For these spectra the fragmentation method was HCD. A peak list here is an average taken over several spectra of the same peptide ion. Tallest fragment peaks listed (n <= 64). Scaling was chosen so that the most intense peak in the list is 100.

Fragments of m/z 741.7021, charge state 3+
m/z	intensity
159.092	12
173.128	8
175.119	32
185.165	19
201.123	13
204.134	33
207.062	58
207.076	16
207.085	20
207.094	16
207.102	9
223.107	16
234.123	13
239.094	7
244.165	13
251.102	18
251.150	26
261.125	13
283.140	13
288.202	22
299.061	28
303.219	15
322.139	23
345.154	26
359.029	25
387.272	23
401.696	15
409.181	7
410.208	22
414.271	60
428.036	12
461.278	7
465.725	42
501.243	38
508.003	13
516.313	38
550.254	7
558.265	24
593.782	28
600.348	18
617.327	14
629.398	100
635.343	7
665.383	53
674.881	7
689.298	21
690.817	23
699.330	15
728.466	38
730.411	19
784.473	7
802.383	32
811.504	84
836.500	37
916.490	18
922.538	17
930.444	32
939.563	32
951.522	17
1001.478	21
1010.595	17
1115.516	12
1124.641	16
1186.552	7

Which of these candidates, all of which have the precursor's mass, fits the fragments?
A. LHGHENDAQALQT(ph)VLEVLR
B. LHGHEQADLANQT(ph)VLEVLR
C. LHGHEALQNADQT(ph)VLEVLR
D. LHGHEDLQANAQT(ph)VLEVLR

D
b and y ion matches: 9 for A, 11 for B, 9 for C and 19 for D.

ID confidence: 0.99
Ions assigned:
175.12,y1
251.15,b2
288.20,y2
345.15,b6^2
387.27,y3
401.70,b7^2
465.73,b8^2
501.24,b9^2
516.31,y4
558.27,b10^2
593.78,b11^2
629.40,y5
689.30,b6
699.33,b13-98^2
728.47,y6
802.38,b7
811.50,y7-98
930.44,b8
939.56,y8-98
1001.48,b9
1010.60,y9-98
1115.52,b10
1124.64,y10-98
1186.55,b11